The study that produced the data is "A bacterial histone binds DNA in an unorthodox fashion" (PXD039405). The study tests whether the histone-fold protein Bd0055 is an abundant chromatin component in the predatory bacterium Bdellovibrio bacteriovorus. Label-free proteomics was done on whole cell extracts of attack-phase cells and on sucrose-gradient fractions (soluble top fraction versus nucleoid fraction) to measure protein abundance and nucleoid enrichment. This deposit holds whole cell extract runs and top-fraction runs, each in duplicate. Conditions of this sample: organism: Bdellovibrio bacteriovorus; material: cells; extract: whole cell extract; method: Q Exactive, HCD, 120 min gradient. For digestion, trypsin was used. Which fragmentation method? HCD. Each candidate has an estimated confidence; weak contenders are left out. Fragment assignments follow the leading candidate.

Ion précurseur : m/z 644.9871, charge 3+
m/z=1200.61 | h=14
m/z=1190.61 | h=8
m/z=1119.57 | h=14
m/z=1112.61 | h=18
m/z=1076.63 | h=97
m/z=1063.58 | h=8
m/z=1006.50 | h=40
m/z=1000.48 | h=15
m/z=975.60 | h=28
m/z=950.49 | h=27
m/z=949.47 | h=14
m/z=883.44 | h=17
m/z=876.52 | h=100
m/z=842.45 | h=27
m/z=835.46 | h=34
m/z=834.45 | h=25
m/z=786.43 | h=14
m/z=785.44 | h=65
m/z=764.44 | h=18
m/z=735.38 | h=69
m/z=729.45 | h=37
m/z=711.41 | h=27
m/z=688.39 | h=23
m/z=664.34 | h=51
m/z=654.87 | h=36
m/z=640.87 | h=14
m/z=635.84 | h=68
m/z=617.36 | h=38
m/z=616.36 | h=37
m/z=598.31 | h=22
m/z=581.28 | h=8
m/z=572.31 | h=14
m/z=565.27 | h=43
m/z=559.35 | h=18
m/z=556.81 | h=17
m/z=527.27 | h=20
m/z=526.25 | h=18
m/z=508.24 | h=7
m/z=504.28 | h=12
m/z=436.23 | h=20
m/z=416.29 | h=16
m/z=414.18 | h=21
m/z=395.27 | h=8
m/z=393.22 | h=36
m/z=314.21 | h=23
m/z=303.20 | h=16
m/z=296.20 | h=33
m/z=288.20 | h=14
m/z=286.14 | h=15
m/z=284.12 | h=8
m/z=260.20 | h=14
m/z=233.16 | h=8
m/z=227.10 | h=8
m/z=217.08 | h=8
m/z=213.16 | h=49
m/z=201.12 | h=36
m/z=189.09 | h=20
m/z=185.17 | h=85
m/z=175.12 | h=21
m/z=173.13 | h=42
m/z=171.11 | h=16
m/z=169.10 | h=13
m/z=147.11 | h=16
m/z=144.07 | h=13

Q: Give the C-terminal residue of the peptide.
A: Arginine (R)

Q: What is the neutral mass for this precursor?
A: (m/z − 1.00728) × 3 = 1931.939 Da.

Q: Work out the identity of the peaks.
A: 175.12 (y1); 436.23 (y3); 565.27 (y4); 664.34 (y5); 735.38 (y6); 834.45 (y7); 949.47 (y8); 1006.50 (y9); 1119.57 (y10); 1190.61 (y11); 217.08 (b2); 189.09 (a2); 286.14 (a3); 414.18 (internal PAMN); 527.27 (internal PAMNI); 598.31 (internal PAMNIA)

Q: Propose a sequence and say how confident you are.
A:
#1 DTPAMNIAIGDVAVENFR	0.99